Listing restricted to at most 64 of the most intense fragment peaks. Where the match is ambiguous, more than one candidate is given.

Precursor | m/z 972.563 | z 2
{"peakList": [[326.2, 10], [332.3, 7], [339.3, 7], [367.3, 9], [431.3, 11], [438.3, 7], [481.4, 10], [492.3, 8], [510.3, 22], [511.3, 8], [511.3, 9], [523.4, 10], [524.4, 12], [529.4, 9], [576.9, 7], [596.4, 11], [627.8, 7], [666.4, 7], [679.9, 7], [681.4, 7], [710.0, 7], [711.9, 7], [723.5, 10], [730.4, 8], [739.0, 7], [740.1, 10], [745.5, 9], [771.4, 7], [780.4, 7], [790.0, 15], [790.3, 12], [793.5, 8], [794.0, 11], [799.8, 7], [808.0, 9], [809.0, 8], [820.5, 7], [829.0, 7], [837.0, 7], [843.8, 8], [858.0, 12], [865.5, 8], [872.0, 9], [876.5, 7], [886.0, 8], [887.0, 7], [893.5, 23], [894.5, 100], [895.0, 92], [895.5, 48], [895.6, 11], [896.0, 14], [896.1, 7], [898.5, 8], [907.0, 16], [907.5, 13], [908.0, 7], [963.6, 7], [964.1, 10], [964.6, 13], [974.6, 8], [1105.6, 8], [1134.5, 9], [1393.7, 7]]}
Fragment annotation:
ion	m/z
y18^2+	894.5
b10	893.5
b19^2+	907.0
b8 or y7	723.5
a6	523.4
y5	529.4
b4	367.3
b12-NH3	1105.6
y17-H2O^2+	837.0
a4	339.3
y14	1393.7
b9	780.4
precursor-H2O^2+	963.6
Best candidate: GVPIIADGGIQTVGHVVKAL (highly likely, 90%)
Elemental formula: C88H150N24O25 | Matched intensity: 27% | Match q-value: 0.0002 | Species: Homo sapiens | Measured neutral mass: 1943.111 Da | Residues the ladder does not order: G1-V2, P3-I4, I5-A6, D7-G9, Q11-H15, V16-A19

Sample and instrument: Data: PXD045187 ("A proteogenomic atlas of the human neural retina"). The material is from Homo sapiens. Sample details: material: neural retina; clinical group: healthy (no visual impairment). enzyme=chymotrypsin. Spectrometer: timsTOF Pro 2. Expect fragment mass errors of up to 0.5 m/z.